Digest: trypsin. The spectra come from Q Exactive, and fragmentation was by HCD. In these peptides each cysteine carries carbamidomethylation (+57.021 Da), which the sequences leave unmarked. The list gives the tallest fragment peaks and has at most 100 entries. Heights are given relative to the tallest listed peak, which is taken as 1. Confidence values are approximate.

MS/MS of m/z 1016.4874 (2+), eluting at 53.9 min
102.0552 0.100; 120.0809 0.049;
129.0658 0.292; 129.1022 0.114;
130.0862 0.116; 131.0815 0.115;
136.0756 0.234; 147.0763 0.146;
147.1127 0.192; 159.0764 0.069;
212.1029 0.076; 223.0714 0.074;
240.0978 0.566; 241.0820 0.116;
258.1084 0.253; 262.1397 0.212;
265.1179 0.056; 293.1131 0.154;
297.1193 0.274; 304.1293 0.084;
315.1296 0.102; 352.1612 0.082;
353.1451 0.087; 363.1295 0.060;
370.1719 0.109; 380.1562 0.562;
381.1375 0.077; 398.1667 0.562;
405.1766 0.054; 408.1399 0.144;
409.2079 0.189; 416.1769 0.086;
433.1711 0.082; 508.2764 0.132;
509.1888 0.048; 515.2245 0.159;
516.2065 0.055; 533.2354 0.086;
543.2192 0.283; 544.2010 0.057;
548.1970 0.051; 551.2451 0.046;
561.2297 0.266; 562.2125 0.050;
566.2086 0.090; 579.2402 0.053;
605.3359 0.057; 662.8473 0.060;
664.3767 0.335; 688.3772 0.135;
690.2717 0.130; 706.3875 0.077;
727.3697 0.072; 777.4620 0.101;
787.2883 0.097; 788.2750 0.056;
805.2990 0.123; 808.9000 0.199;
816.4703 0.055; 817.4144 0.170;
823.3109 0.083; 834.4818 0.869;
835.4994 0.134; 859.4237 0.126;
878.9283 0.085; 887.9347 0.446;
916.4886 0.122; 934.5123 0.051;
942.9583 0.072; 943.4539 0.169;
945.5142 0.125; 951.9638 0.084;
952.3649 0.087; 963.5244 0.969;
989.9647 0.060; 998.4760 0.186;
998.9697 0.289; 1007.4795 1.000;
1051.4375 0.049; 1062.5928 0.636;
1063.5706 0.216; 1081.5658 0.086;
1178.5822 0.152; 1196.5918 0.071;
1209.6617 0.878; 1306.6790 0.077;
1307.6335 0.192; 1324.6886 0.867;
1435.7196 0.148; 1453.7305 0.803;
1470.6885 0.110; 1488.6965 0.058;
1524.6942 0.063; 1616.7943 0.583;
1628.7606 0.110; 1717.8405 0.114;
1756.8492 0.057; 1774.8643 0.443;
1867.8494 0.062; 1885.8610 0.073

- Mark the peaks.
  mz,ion
147.1127,y1
262.1397,y2
409.2079,y3
508.2764,y4
664.3767,y5
777.4620,y6
834.4818,y7
963.5244,y8
1062.5928,y9
1209.6617,y10
605.3359,y10++
1324.6886,y11
662.8473,y11++
1453.7305,y12
727.3697,y12++
1616.7943,y13
808.9000,y13++
1717.8405,y14
859.4237,y14++
1774.8643,y15
887.9347,y15++
951.9638,y16++
258.1084,b2
315.1296,b3
416.1769,b4
579.2402,b5
823.3109,b7
1524.6942,b13
1885.8610,b16
129.1022,y1-H2O
130.0862,y1-NH3
816.4703,y7-H2O
945.5142,y8-H2O
1306.6790,y11-H2O
1435.7196,y12-H2O
1756.8492,y15-H2O
878.9283,y15-H2O++
942.9583,y16-H2O++
943.4539,y16-NH3++
240.0978,b2-H2O
241.0820,b2-NH3
297.1193,b3-H2O
398.1667,b4-H2O
561.2297,b5-H2O
562.2125,b5-NH3
690.2717,b6-H2O
805.2990,b7-H2O
952.3649,b8-H2O
1051.4375,b9-H2O
1867.8494,b16-H2O
102.0552,a1
551.2451,a5
1007.4795,prec-H2O++
131.0815,internal GT-CO
159.0764,internal GT
265.1179,internal TY
293.1131,internal YE
408.1399,internal YED
509.1888,internal TYED
120.0809,Imm-F
136.0756,Imm-Y

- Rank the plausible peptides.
  EQGTYEDFVEGLRVFDK
Match probability: 0.99
Could also be: none close